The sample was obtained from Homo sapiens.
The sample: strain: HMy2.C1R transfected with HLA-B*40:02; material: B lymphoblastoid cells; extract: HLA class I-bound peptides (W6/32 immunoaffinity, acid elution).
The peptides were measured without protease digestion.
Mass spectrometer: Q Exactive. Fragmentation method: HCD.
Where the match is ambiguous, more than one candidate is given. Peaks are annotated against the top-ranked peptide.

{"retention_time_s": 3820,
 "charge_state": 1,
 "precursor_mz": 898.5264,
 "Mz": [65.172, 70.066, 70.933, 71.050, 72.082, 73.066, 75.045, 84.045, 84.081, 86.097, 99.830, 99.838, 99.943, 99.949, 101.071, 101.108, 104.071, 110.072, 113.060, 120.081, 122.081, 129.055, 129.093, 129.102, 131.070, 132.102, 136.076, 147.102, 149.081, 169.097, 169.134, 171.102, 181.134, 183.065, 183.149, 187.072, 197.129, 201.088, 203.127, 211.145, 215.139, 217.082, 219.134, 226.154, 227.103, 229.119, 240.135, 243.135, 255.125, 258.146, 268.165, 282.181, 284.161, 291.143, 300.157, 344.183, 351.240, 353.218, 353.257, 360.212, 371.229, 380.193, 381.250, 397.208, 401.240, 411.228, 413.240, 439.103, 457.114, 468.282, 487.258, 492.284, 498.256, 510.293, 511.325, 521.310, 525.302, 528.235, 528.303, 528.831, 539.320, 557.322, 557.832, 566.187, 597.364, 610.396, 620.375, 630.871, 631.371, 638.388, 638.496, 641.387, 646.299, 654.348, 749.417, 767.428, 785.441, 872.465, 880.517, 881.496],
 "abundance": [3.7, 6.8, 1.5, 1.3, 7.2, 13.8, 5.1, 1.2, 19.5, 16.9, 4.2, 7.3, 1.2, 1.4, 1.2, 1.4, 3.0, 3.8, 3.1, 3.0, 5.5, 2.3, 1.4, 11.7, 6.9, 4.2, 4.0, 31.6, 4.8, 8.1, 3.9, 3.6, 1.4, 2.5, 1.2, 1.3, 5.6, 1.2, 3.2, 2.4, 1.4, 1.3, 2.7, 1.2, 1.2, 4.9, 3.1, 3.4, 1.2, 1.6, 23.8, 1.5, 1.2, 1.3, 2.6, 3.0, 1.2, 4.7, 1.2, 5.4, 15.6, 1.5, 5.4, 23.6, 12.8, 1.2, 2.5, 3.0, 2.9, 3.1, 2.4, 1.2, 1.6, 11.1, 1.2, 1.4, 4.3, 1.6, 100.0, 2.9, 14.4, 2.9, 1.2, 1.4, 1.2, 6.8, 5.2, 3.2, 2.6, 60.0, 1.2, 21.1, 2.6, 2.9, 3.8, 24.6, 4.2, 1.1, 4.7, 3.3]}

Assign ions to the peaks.
132.102 is y1+ +L | 360.212 is y3+ +VE | 528.303 is y5+ +PA | 641.387 is y6+ +L | 258.146 is b2+ +KE | 371.229 is b3+ +L | 468.282 is b4+ +P | 539.320 is b5+ +A | 638.388 is b6+ +V | 767.428 is b7+ +E | 243.135 is y2-H2O+ | 413.240 is y4-H2O+ | 510.293 is y5-H2O+ | 521.310 is b5-H2O+ | 620.375 is b6-H2O+ | 749.417 is b7-H2O+ | 101.108 is a1+ | 511.325 is a5+ | 610.396 is a6+ | 880.517 is p-H2O+ | 881.496 is p-NH3+ | 169.097 is int. PA | 183.149 is int. LP-CO | 211.145 is int. LP | 229.119 is int. VE | 268.165 is int. PAV | 282.181 is int. LPA | 300.157 is int. AVE | 381.250 is int. LPAV | 397.208 is int. PAVE | 70.066 is immonium P | 72.082 is immonium V | 84.045 is immonium E-H2O | 84.081 is immonium K-NH3 | 86.097 is immonium L/I

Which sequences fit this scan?
KELPAVEL
Assignment confidence: confident, 99%

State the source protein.
Ubiquitin carboxyl-terminal hydrolase 3 (USP3, Q9Y6I4), residues 188 to 195.